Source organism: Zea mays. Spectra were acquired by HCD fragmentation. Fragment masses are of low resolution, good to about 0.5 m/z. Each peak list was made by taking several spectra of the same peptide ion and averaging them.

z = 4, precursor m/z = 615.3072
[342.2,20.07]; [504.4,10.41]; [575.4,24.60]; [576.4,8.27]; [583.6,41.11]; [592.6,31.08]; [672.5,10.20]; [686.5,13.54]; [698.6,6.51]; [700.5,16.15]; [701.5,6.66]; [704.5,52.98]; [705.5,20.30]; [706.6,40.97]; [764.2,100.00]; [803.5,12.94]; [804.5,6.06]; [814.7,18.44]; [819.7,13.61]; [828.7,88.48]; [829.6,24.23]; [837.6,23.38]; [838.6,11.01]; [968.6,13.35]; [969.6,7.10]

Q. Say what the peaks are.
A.
- 504.4: b4
- 575.4: y5
- 576.4: y5 iso1
- 583.6: b10-H2O^2+
- 592.6: b10^2+
- 672.5: a6
- 686.5: y6-H2O
- 700.5: b6
- 701.5: b6 iso1
- 704.5: y6
- 705.5: y6 iso1
- 706.6: b12^2+
- 764.2: b13^2+
- 803.5: y7
- 804.5: y7 iso1
- 828.7: b14^2+
- 837.6: b7
- 838.6: b7 iso1
- 968.6: b8
- 969.6: b8 iso1

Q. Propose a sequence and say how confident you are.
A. LAYRPVHMNTLDDEVESFPPK
Estimated confidence: 0.99

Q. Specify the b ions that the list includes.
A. b4, b6, b7, b8, b10, b12, b13 and b14.